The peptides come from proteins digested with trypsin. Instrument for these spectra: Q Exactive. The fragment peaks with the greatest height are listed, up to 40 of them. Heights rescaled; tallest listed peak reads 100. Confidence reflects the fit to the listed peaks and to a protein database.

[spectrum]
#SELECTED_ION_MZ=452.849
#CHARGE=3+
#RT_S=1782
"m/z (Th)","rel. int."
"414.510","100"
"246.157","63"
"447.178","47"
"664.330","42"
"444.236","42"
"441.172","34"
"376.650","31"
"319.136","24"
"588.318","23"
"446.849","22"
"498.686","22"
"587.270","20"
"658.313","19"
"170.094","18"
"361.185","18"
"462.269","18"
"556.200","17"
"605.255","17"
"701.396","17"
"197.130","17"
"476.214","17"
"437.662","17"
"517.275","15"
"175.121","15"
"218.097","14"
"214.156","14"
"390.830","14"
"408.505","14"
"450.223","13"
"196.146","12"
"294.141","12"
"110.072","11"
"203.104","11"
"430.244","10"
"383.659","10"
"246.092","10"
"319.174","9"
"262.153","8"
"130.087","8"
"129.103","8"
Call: DANKIGDEDDAR + a calcium ion in place of two protons (+37.947 Da) (site open)
Estimated confidence: 40%
Measured neutral mass: 1355.525 Da
Matched peaks:
* 175.121 = y1
* 246.157 = y2
* 361.185 = y3
* 376.650 = b7^2
* 390.830 = y10^3
* 414.510 = y11^3
* 441.172 = b8^2
* 446.849 = p-H2O^3
* 447.178 = p-NH3^3
* 476.214 = y4
* 498.686 = b9^2
* 556.200 = b10^2
* 605.255 = y5